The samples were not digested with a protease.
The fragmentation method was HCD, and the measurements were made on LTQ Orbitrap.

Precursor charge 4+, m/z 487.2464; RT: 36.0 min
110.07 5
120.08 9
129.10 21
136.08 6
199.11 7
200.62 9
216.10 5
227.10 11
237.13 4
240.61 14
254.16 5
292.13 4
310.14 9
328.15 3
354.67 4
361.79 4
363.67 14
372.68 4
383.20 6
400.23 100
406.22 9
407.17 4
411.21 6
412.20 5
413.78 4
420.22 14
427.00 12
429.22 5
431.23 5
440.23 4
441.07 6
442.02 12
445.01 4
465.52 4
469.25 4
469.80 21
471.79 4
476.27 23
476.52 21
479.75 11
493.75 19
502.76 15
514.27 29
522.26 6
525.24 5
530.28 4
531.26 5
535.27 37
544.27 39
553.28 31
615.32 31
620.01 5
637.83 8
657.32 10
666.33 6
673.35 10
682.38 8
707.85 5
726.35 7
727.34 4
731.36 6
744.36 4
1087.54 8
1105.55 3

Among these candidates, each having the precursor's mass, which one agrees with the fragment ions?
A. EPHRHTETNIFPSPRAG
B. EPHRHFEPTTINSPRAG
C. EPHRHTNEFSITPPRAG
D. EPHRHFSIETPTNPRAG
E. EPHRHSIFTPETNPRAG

Option E.

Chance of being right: 99%
Ion assignments:
400.23 y4
544.27 b9-18^2+
553.28 b9^2+
615.32 y6
514.27 y5
493.75 b8-18^2+
502.76 b8^2+
363.67 b6-18^2+
420.22 b7-18^2+
227.10 b2
657.32 b5
310.14 internal TPE-18
120.08 immonium F
200.62 y4^2+
1087.54 b9-18
199.11 a2
666.33 b11^2+
383.20 y4-17
431.23 internal HRH
110.07 immonium H
254.16 internal PR
429.22 b7^2+
412.20 y8-18^2+
216.10 internal TN
707.85 b12-18^2+
744.36 b6
469.25 internal TNPR
372.68 b6^2+
1105.55 b9
328.15 internal TPE